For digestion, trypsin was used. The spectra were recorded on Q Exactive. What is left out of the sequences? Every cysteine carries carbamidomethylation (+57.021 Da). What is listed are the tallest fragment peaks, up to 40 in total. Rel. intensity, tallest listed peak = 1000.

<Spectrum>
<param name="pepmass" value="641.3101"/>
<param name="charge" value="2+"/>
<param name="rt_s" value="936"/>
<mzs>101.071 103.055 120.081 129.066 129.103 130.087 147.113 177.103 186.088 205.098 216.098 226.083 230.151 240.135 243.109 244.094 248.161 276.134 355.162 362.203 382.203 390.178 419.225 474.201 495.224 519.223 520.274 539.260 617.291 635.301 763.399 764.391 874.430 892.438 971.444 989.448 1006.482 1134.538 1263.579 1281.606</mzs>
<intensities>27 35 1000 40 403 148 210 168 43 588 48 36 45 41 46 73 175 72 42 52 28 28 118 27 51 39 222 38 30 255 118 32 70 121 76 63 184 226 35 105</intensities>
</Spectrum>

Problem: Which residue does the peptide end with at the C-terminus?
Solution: Lysine, symbol K.

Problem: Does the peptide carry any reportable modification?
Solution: No modifications to list.

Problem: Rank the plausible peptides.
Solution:
#1 FGANEKDTGNTK	0.99

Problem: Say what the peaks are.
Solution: 101.071 is int(GA-CO), 120.081 is F immonium, 129.066 is int(GA), 129.103 is y1-H2O, 130.087 is y1-NH3, 147.113 is y1, 177.103 is a2, 186.088 is int(AN), 205.098 is b2, 216.098 is int(NT), 226.083 is int(NE-H2O), 230.151 is y2-H2O, 243.109 is int(GAN), 244.094 is int(NE), 248.161 is y2, 276.134 is b3, 362.203 is y3, 382.203 is y7++, 390.178 is b4, 419.225 is y4, 519.223 is b5, 520.274 is y5, 539.260 is y10++, 617.291 is y6-H2O, 635.301 is y6, 763.399 is y7, 874.430 is y8-H2O, 892.438 is y8, 989.448 is y9-NH3, 1006.482 is y9, 1134.538 is y11, 1281.606 is p

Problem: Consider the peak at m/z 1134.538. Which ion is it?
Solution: m/z 1134.538: y11, the last 11 residues (GANEKDTGNTK), charge 1+.

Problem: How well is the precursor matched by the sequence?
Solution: The computed m/z is 641.3071; the error is therefore +4.6 ppm.